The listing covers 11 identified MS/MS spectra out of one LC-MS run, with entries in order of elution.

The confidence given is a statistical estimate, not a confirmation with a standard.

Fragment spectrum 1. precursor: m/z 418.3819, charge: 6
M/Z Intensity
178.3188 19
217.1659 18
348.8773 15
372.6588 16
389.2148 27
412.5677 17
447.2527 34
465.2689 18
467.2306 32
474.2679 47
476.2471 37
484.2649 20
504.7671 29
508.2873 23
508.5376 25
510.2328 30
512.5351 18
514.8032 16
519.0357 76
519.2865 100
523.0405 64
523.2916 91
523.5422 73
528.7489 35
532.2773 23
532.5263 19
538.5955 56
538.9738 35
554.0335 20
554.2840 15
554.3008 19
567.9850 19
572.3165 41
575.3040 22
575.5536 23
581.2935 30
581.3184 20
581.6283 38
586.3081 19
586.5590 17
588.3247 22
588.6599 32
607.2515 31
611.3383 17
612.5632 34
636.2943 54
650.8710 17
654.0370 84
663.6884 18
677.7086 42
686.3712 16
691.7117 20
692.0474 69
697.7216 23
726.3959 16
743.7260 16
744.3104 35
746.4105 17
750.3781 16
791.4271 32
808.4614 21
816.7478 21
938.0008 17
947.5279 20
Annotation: 510.2328 (z(4)+) | 447.2527 (z(7)++) | 504.7671 (z(8)++) | 554.3008 (z(9)++) | 412.5677 (z(10)+++) | 484.2649 (z(12)+++) | 588.3247 (z(15)+++) | 607.2515 (c(5)+) | 744.3104 (c(6)+) | 372.6588 (c(6)++) | 528.7489 (c(9)++) | 636.2943 (c(11)++) | 467.2306 (c(12)+++) | 538.5955 (c(14)+++) | 581.2935 (c(15)+++) | 581.6283 (c(15)+++ isotope) | 588.6599 (z(15)+++ isotope)
Likeliest peptide: TC(+57.02)NVDHKPSNTKVDKRVESKY, strong

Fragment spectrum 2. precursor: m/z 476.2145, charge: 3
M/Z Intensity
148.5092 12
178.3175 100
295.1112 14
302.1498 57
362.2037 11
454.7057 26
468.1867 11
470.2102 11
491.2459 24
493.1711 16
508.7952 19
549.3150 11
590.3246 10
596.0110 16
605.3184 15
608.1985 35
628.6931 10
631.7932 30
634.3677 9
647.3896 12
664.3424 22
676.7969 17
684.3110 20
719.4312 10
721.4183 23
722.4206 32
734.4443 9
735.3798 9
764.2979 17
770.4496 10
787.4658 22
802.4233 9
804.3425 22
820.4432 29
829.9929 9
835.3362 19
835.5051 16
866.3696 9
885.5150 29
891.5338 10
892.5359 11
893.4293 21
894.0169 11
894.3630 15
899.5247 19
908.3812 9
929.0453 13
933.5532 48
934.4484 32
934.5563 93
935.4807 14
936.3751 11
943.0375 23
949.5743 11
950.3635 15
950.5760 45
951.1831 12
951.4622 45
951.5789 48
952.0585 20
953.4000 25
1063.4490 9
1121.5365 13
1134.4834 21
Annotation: 664.3424 (z(6)+) | 820.4432 (z(7)+) | 1121.5365 (z(10)+) | 493.1711 (c(4)+) | 608.1985 (c(5)+) | 764.2979 (c(6)+) | 835.3362 (c(7)+) | 950.3635 (c(8)+) | 1063.4490 (c(9)+) | 1134.4834 (c(10)+) | 631.7932 (c(11)++) | 470.2102 (parent-H2O+++)
Likeliest peptide: EC(+57.02)ADDRADLAKY, very strong

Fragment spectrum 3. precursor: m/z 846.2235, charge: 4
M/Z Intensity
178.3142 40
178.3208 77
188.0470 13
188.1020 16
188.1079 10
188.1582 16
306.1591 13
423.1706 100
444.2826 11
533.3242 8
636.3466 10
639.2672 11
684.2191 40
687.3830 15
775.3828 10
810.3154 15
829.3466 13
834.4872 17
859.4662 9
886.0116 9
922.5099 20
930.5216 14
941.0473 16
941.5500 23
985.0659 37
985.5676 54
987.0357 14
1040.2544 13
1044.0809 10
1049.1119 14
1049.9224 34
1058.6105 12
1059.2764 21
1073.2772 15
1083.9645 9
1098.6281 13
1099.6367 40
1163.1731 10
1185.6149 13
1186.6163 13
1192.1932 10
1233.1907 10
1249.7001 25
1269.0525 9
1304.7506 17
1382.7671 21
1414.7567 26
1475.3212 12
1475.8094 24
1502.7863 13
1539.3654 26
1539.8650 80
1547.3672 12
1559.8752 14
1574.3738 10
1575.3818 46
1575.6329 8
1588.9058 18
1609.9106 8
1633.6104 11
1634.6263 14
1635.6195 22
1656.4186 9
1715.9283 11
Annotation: 930.5216 (y(16)++) | 1547.3672 (y(28)++) | 775.3828 (z(6)+) | 1185.6149 (z(10)+) | 1414.7567 (z(12)+) | 1715.9283 (z(15)+) | 922.5099 (z(16)++) | 987.0357 (z(17)++) | 1475.3212 (z(27)++) | 1539.3654 (z(28)++) | 306.1591 (c(2)+) | 533.3242 (c(4)+) | 1539.8650 (c(14)+) | 834.4872 (c(15)++) | 941.5500 (c(17)++) | 985.0659 (c(18)++) | 1049.1119 (c(19)++) | 1099.6367 (c(20)++) | 1192.1932 (c(22)++) | 1304.7506 (c(24)++) | 1559.8752 (c(28)++) | 1040.2544 (c(28)+++) | 1073.2772 (c(29)+++) | 1186.6163 (z(10)+H+) | 1502.7863 (z(13)+H+) | 985.5676 (c(18)++ isotope)
Likeliest peptide: KC(+57.02)KVSNKGLPAPIEKTISKTKGQPREPQVY, strong

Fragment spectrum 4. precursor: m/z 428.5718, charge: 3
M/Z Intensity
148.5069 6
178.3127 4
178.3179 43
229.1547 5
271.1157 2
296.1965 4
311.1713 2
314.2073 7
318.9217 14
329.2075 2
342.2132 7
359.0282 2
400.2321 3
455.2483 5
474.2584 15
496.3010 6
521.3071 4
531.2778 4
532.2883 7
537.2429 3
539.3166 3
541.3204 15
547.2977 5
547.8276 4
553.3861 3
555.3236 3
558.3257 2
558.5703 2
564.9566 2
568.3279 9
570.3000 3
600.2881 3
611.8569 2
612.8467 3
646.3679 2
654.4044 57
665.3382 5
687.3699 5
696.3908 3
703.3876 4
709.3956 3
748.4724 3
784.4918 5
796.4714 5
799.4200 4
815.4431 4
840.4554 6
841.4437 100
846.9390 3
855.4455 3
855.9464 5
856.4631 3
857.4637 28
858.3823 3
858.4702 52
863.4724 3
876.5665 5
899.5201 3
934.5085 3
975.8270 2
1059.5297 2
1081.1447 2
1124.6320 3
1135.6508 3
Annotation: 537.2429 (z(5)+) | 665.3382 (z(6)+) | 863.4724 (z(8)+) | 934.5085 (z(9)+) | 521.3071 (c(5)+) | 748.4724 (c(7)+) | 876.5665 (c(8)+) | 496.3010 (c(9)++) | 1135.6508 (c(11)+) | 568.3279 (c(11)++)
Likeliest peptide: YAVAVVKKDSGF, strong

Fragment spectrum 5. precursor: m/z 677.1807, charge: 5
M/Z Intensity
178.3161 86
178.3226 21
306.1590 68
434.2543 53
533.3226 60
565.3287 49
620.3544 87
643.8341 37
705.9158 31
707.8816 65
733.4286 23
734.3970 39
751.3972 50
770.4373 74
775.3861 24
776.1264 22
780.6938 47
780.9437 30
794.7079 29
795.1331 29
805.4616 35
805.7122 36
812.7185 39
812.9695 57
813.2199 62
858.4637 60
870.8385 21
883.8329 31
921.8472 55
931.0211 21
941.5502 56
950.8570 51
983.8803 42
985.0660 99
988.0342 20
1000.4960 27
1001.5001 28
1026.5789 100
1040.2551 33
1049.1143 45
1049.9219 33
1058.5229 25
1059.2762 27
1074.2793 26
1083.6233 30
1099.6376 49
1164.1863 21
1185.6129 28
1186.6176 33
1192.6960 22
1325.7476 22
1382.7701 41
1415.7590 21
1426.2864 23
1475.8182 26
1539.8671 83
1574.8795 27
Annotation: 775.3861 (z(6)+) | 1000.4960 (z(8)+) | 1185.6129 (z(10)+) | 643.8341 (z(11)++) | 707.8816 (z(12)++) | 751.3972 (z(13)++) | 858.4637 (z(15)++) | 883.8329 (z(24)+++) | 921.8472 (z(25)+++) | 950.8570 (z(26)+++) | 983.8803 (z(27)+++) | 1026.5789 (z(28)+++) | 306.1590 (c(2)+) | 434.2543 (c(3)+) | 533.3226 (c(4)+) | 620.3544 (c(5)+) | 734.3970 (c(6)+) | 565.3287 (c(10)++) | 705.9158 (c(13)++) | 1539.8671 (c(14)+) | 770.4373 (c(14)++) | 941.5502 (c(17)++) | 985.0660 (c(18)++) | 1049.1143 (c(19)++) | 1099.6376 (c(20)++) | 733.4286 (c(20)+++) | 776.1264 (c(21)+++) | 795.1331 (c(22)+++) | 1040.2551 (c(28)+++) | 1001.5001 (z(8)+H+) | 1058.5229 (z(9)+H+) | 1186.6176 (z(10)+H+) | 1415.7590 (z(12)+H+)
Likeliest peptide: KC(+57.02)KVSNKGLPAPIEKTISKTKGQPREPQVY, very strong

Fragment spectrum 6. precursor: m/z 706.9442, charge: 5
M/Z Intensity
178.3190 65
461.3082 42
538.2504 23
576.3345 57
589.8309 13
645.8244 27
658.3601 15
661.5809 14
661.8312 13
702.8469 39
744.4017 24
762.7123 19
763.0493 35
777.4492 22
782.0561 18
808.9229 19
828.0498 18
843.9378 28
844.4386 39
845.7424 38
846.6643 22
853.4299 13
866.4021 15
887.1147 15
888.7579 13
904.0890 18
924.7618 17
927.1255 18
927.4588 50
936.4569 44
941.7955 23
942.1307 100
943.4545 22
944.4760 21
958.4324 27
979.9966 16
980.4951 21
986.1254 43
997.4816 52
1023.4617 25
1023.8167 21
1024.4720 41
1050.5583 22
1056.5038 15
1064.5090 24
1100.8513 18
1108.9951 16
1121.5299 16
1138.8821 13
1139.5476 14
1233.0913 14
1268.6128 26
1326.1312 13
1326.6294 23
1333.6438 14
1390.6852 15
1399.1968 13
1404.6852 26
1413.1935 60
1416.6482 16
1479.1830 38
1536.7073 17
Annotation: 777.4492 (y(7)+) | 1050.5583 (z(10)+) | 589.8309 (z(11)++) | 658.3601 (z(12)++) | 744.4017 (z(14)++) | 808.9229 (z(15)++) | 1064.5090 (z(19)++) | 1121.5299 (z(20)++) | 845.7424 (z(22)+++) | 888.7579 (z(23)+++) | 986.1254 (z(25)+++) | 1024.4720 (z(26)+++) | 1100.8513 (z(28)+++) | 461.3082 (c(4)+) | 576.3345 (c(5)+) | 997.4816 (c(8)+) | 645.8244 (c(10)++) | 1404.6852 (c(11)+) | 702.8469 (c(11)++) | 958.4324 (c(15)++) | 1108.9951 (c(18)++) | 828.0498 (c(20)+++) | 1056.5038 (c(27)+++)
Likeliest peptide: TLTKDEYERHNSYTC(+57.02)EATHKTSTSPIVKSF, strong

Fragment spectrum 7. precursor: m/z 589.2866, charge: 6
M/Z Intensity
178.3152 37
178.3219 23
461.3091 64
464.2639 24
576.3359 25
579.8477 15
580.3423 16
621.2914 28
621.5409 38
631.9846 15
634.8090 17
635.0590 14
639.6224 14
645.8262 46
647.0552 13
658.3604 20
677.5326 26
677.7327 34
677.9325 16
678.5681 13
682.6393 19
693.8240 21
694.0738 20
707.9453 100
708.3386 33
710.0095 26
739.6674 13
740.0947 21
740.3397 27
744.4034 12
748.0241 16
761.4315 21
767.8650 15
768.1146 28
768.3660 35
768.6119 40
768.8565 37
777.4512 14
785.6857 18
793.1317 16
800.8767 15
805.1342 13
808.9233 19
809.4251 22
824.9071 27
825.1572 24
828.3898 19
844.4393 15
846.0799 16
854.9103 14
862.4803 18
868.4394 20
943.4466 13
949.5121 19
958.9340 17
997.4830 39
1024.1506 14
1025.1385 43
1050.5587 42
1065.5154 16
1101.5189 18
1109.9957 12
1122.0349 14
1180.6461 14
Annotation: 777.4512 (y(7)+) | 631.9846 (y(17)+++) | 464.2639 (z(4)+) | 761.4315 (z(7)+) | 862.4803 (z(8)+) | 949.5121 (z(9)+) | 1050.5587 (z(10)+) | 658.3604 (z(12)++) | 744.4034 (z(14)++) | 808.9233 (z(15)++) | 710.0095 (z(19)+++) | 748.0241 (z(20)+++) | 461.3091 (c(4)+) | 576.3359 (c(5)+) | 868.4394 (c(7)+) | 997.4830 (c(8)+) | 645.8262 (c(10)++) | 739.6674 (c(18)+++) | 809.4251 (z(15)++ isotope)
Likeliest peptide: TLTKDEYERHNSYTC(+57.02)EATHKTSTSPIVKSF, very strong

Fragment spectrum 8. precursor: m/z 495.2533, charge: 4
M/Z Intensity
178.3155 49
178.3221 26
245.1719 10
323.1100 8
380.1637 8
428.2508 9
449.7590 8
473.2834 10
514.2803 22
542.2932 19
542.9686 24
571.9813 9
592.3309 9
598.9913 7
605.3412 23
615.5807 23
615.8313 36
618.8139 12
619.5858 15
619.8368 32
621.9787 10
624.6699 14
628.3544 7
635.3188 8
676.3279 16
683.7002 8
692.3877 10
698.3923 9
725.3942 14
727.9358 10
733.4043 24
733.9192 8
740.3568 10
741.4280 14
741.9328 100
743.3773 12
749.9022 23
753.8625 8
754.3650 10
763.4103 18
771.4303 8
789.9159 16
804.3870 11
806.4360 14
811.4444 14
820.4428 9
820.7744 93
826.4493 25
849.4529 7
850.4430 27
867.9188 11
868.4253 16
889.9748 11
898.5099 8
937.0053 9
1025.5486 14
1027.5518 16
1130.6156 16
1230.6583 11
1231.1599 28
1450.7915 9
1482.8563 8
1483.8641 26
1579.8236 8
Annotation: 628.3544 (z(5)+) | 743.3773 (z(6)+) | 753.8625 (z(12)++) | 867.9188 (z(14)++) | 245.1719 (c(2)+) | 473.2834 (c(4)+) | 618.8139 (c(10)++) | 676.3279 (c(11)++) | 740.3568 (c(12)++) | 804.3870 (c(13)++) | 868.4253 (c(14)++) | 621.9787 (c(15)+++) | 754.3650 (z(12)++ isotope)
Likeliest peptide: AREVDLKDYEDQQKQL, strong

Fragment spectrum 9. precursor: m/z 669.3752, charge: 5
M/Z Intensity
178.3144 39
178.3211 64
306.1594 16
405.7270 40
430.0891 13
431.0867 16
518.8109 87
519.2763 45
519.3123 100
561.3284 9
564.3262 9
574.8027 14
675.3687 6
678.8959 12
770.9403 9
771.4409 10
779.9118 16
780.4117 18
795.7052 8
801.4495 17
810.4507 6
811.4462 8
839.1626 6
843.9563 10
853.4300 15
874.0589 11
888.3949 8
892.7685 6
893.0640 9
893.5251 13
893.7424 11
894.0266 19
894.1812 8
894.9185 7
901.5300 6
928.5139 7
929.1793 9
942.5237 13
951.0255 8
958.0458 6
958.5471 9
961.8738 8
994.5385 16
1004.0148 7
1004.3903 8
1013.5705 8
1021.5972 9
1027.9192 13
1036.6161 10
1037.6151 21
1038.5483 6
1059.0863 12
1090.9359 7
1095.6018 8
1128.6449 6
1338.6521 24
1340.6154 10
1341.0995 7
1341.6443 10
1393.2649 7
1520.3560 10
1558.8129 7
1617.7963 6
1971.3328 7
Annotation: 958.5471 (y(8)+) | 901.5300 (y(16)++) | 942.5237 (z(8)+) | 564.3262 (z(10)++) | 678.8959 (z(12)++) | 893.5251 (z(16)++) | 958.0458 (z(17)++) | 1013.5705 (z(28)+++) | 306.1594 (c(2)+) | 561.3284 (c(4)+) | 675.3687 (c(5)+) | 574.8027 (c(10)++) | 1558.8129 (c(14)+) | 779.9118 (c(14)++) | 843.9563 (c(15)++) | 951.0255 (c(17)++) | 994.5385 (c(18)++) | 801.4495 (c(22)+++) | 1128.6449 (z(10)+H+) | 780.4117 (c(14)++ isotope) | 894.0266 (z(16)++ isotope)
Likeliest peptide: KC(+57.02)RVNSAAFPAPIEKTISKTKGRPKAPQVY, strong

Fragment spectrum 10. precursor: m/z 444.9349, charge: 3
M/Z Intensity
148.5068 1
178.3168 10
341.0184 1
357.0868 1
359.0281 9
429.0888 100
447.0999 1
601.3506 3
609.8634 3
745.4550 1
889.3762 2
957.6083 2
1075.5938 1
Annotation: 1075.5938 (z(10)+) | 601.3506 (b(11)++) | 745.4550 (c(7)+) | 957.6083 (c(9)+) | 609.8634 (c(11)++)
Likeliest peptide: IKKAGTELVNFL, strong

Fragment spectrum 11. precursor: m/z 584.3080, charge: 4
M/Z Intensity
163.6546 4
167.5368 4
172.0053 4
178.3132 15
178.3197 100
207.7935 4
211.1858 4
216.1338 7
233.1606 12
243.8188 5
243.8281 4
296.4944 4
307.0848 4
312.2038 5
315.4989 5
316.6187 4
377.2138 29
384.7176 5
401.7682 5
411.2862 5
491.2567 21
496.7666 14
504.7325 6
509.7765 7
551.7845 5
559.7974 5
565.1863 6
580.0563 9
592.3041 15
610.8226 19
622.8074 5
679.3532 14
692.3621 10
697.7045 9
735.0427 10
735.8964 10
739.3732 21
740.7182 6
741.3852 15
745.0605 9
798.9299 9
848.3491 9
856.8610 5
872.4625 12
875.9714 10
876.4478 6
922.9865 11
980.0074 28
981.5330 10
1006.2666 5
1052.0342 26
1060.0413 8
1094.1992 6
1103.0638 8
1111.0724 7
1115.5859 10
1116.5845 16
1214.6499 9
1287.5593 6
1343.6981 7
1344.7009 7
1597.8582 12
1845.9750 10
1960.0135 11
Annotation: 1060.0413 (y(19)++) | 1115.5859 (z(10)+) | 1214.6499 (z(11)+) | 1343.6981 (z(12)+) | 798.9299 (z(14)++) | 872.4625 (z(15)++) | 922.9865 (z(16)++) | 980.0074 (z(17)++) | 1052.0342 (z(19)++) | 216.1338 (b(2)+) | 735.0427 (b(20)+++) | 233.1606 (c(2)+) | 377.2138 (c(4)+) | 491.2567 (c(5)+) | 592.3041 (c(6)+) | 739.3732 (c(7)+) | 496.7666 (c(9)++) | 610.8226 (c(11)++) | 679.3532 (c(12)++) | 735.8964 (c(13)++) | 981.5330 (c(18)++) | 697.7045 (c(19)+++) | 740.7182 (c(20)+++) | 1344.7009 (z(12)+H+) | 1597.8582 (z(14)+H+) | 1845.9750 (z(16)+H+) | 1960.0135 (z(17)+H+) | 580.0563 (parent-NH3++++)
Likeliest peptide: SKSGNTFRPEVHLLPPPSEEL, very strong

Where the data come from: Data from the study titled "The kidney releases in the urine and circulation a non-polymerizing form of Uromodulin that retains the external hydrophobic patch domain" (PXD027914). The specimen is from Homo sapiens. The protease used was chymotrypsin. The peptide ions were fragmented by EThcD.